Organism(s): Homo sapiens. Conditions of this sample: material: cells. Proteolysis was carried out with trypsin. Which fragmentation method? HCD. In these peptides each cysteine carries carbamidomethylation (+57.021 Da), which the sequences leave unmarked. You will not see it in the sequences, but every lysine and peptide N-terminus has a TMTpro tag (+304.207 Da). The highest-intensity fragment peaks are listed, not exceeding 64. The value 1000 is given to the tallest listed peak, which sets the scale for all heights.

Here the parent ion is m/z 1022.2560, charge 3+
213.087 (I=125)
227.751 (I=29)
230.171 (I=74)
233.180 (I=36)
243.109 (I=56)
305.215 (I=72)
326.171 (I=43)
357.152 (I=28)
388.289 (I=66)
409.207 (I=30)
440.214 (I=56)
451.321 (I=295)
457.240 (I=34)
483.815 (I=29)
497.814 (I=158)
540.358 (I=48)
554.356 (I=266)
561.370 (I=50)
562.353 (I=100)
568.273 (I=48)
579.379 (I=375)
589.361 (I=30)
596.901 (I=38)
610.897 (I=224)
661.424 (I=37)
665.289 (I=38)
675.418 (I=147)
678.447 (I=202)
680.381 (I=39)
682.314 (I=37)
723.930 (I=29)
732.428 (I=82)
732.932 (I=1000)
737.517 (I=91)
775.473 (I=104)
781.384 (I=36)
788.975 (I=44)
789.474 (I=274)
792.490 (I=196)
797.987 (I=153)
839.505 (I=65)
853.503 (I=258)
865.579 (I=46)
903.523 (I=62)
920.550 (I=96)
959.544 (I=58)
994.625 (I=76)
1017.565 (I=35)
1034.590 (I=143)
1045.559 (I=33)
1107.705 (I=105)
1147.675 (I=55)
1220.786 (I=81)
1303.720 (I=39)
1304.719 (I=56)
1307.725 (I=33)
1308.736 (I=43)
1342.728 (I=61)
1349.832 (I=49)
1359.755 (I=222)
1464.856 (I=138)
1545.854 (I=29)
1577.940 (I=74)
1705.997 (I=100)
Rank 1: KQELIEDLQPDINQNVQK (99%)
Modifications: only the fixed ones
Error: +2.5 ppm
Intensity explained: 83%
Bond coverage: 16 of 17
Taxon: Homo sapiens
Order not fixed by the main ion series: P10-D11
Assignments: 732.932 (b7^2); 579.379 (y2); 451.321 (y1); 789.474 (b8^2); 554.356 (b4^2); 853.503 (b9^2); 610.897 (b5^2); 1359.755 (y9); 678.447 (y3); 792.490 (y4); 497.814 (b3^2); 675.418 (b6^2); 1034.590 (y6); 1464.856 (b7); 213.087 (internal-PD); 1107.705 (b4); 562.353 (y2-17); 1705.997 (b9); 920.550 (y5); 737.517 (b1); 1220.786 (b5); 994.625 (b3); 1577.940 (b8); 305.215 (tag ion); 903.523 (y5-17); 1342.728 (y9-17); 959.544 (b11^2); 243.109 (internal-NQ); 440.214 (internal-PDIN); 1147.675 (y7); 561.370 (y2-18); 1349.832 (b6); 568.273 (internal-PDINQ); 865.579 (b2); 326.171 (internal-PDI); 680.381 (y9^2); 682.314 (internal-PDINQN); 661.424 (y3-17); 1017.565 (y6-17); 1307.725 (b17^2); 723.930 (b7-18^2); 357.152 (internal-NQN)